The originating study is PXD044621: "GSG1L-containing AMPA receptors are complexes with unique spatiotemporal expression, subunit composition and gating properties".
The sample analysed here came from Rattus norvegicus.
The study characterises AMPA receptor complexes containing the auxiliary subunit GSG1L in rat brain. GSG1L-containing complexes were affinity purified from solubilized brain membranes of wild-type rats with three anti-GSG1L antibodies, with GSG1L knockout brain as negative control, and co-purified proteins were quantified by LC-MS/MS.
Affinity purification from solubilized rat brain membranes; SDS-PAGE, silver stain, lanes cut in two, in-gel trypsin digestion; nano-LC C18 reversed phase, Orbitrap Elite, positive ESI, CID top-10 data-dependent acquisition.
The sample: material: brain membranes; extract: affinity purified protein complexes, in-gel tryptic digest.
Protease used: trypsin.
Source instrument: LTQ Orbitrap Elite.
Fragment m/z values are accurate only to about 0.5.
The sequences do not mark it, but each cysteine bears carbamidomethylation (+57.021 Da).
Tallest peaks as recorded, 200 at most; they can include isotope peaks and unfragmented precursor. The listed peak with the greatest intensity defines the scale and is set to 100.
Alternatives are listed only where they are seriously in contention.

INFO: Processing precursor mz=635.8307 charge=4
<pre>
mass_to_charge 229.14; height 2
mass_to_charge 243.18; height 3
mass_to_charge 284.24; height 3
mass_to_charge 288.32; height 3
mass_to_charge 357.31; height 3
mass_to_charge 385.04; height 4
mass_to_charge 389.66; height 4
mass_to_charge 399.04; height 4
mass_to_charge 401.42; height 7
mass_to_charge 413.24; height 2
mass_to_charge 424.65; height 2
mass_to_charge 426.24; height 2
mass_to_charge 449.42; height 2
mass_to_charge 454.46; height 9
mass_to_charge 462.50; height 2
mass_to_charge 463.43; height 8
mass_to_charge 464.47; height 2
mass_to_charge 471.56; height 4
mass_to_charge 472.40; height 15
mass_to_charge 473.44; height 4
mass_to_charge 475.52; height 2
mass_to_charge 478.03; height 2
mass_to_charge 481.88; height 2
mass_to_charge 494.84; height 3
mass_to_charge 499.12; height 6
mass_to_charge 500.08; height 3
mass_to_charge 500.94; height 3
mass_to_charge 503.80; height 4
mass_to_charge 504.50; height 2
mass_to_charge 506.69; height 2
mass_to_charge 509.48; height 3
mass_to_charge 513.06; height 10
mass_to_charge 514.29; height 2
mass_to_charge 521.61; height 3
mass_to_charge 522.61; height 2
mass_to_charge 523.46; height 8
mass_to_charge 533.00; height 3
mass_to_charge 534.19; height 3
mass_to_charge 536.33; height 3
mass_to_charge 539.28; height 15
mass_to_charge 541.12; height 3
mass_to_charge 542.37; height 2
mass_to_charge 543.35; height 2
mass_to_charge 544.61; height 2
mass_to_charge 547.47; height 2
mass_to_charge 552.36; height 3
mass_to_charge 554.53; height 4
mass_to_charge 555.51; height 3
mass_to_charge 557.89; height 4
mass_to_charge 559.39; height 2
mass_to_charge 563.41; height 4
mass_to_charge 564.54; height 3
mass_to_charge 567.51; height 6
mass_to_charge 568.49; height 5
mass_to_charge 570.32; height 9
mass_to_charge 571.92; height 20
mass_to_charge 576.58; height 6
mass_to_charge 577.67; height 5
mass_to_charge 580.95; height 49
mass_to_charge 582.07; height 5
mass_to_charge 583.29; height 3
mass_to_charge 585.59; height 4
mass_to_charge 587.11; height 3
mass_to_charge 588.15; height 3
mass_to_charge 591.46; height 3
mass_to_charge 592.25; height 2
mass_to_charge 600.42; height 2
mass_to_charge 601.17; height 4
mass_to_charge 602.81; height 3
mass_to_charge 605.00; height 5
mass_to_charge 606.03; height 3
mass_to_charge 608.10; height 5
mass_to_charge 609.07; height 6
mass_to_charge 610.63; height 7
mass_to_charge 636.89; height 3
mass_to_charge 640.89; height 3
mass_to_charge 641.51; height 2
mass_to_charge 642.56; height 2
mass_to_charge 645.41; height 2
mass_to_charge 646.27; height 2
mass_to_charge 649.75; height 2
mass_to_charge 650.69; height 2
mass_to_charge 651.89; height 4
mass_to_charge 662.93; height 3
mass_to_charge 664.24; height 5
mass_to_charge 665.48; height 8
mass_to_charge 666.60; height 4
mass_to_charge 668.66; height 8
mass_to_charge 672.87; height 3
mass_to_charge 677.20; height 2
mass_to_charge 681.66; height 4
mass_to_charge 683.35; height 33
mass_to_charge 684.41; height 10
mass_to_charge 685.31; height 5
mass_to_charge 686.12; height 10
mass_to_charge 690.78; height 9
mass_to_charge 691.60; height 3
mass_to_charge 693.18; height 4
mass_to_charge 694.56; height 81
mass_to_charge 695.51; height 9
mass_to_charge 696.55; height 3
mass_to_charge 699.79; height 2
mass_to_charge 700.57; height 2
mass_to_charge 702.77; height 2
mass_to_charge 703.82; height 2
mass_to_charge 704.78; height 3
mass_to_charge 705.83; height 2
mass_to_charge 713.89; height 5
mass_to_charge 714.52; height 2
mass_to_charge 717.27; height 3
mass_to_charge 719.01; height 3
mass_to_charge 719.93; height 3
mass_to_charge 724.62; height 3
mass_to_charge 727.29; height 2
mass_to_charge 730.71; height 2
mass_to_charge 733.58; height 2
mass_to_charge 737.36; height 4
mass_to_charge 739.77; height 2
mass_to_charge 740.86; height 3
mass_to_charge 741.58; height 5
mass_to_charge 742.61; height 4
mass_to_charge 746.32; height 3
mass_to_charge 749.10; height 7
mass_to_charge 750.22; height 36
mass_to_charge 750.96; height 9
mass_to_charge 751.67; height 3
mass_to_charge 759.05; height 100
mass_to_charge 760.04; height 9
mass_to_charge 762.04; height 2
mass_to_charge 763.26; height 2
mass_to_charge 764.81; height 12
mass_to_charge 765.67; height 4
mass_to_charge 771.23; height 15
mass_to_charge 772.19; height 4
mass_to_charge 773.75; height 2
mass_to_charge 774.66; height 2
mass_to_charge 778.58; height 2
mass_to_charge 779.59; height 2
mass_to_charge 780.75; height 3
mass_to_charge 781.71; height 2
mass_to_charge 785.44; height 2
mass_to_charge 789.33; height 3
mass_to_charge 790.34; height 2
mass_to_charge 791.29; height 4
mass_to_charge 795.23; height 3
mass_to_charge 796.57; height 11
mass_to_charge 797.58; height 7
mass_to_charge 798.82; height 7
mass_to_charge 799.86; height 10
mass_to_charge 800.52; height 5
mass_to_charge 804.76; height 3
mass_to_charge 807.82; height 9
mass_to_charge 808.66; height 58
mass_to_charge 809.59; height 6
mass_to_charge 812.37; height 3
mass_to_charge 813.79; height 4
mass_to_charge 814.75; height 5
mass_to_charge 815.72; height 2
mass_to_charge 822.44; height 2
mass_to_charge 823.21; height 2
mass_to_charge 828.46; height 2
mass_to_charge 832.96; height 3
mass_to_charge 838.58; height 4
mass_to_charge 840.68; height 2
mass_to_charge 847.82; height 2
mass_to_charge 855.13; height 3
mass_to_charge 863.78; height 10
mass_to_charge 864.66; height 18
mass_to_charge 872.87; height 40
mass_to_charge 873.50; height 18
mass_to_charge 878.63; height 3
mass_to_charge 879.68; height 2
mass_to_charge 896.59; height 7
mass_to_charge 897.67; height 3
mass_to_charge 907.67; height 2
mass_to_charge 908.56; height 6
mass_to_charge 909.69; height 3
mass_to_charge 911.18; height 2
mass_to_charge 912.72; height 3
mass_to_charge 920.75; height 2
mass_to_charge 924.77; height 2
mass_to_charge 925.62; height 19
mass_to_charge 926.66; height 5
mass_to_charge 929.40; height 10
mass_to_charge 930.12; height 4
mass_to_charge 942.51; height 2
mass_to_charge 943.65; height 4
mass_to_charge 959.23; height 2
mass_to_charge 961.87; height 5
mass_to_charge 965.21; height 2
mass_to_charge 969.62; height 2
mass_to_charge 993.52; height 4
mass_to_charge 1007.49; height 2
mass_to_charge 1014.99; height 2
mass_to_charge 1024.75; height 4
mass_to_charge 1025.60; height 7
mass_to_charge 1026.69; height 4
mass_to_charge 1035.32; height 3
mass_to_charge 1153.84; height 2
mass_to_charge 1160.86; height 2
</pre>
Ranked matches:
1. KTPWGIIEVENLN[Deamidated]HCEFALLR - 75%
2. KTPWGIIEVEN[Deamidated]LNHCEFALLR - 20%
The doubt is over which residue is modified.
Ions assigned, assuming the first: 759.05 y_12++, 694.56 y_11++, 808.66 y_13++, 580.95 y_9++, 872.87 y_14++, 683.35 b_6, 925.62 b_8, 771.23 y_19+++, 472.40 y_4, 796.57 b_7, 684.41 b_6 M+1, 513.06 b_9++, 929.40 y_15++, 690.78 b_12++ or b_17+++, 454.46 y_4-H2O or b_8-H2O++, 570.32 b_5, 797.58 b_7 M+1, 401.42 y_3, 926.66 b_8 M+1, 473.44 y_4 M+1, 288.32 y_2